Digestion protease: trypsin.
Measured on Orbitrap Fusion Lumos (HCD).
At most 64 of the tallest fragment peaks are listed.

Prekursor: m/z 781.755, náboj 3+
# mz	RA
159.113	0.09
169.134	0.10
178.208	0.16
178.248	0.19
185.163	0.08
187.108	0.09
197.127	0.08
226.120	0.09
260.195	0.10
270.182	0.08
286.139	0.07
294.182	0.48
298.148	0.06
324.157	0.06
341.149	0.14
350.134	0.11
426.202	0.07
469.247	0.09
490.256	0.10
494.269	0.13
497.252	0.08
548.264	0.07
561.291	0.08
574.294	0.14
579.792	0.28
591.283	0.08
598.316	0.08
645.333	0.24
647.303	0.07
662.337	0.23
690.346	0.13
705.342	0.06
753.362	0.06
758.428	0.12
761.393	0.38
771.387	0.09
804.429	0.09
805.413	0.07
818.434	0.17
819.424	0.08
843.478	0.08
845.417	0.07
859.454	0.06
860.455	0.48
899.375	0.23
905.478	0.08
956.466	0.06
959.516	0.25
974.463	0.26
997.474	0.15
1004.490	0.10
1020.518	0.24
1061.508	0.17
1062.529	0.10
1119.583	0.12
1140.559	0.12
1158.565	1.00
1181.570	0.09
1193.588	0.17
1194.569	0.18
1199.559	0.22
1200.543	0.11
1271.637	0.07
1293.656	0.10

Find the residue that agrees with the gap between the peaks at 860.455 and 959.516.
The interval measures 99.061 and matches valine (V), residue mass 99.068.

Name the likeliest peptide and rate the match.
{"YGEVVAAAVVLLPGADGVTADDIK": "almost certain, 99%"}

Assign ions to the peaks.
226.120 int(PGA) | 260.195 y2 | 270.182 int(VVA) | 286.139 int(GEV) | 341.149 int(PGAD) | 350.134 b3 | 490.256 y4 | 548.264 b5 | 561.291 y5 | 579.792 y12^2+ | 662.337 y6 | 690.346 b7 | 761.393 b8 | 818.434 y8 | 860.455 b9 | 959.516 b10 | 1004.490 y10 | 1061.508 y11 | 1140.559 y12-H2O | 1158.565 y12 | 1271.637 y13

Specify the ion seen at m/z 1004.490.
Ion: y10. m/z: 1004.490. Corresponds to the last 10 residues (ADGVTADDIK), charge 1+.

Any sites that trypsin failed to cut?
The peptide contains none.